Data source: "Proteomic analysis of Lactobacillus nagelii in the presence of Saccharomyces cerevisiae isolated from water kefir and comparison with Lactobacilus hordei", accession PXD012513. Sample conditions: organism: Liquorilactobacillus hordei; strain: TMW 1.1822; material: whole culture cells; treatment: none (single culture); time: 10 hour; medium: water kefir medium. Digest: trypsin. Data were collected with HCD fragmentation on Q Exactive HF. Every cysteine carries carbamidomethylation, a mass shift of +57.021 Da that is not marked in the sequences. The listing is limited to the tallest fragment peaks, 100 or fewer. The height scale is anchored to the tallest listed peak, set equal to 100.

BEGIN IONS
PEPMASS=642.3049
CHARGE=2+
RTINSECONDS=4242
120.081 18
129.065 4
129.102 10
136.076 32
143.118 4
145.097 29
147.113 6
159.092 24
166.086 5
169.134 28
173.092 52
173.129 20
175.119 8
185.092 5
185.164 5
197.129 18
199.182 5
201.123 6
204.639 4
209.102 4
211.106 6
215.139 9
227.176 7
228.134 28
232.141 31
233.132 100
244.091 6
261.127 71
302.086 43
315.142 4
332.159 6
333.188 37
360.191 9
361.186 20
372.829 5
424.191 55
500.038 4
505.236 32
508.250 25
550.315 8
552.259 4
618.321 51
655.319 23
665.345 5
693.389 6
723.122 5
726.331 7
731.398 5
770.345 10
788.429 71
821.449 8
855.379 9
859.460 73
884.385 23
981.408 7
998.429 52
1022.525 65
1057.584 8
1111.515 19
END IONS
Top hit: TAINNDFFEGR 99%
Modified residues: none | Elemental formula: C56H82N16O19 | Calculated mass: 1282.5942 Da | Precursor mass error: +0.8 ppm | Matched intensity: 25% | Bonds covered: 9 of 10 | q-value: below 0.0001 | Protein match: PDZ domain-containing protein (BSQ49_03045, A0A3Q8CX74) | Position in protein: 40-50 | Taxon: Liquorilactobacillus hordei | Precursor neutral mass: 1282.595 Da | Stretches of unproven order: T1-A2
Fragment annotation: 173.09 b2; 998.43 y8; 232.14 y2; 145.10 a2; 508.25 y4; 884.39 y7; 655.32 y5; 361.19 y3; 1111.52 y9; 120.08 imm. F; 770.35 y6; 175.12 y1; 981.41 y8-NH3
Another precursor seems to contribute: M[Oxidation]LYAGIIGDTGR (2+), giving 261.13 b2; 333.19 y3; 424.19 b3; 505.24 y5; 618.32 y6; 788.43 y8; 859.46 y9; 1022.53 y10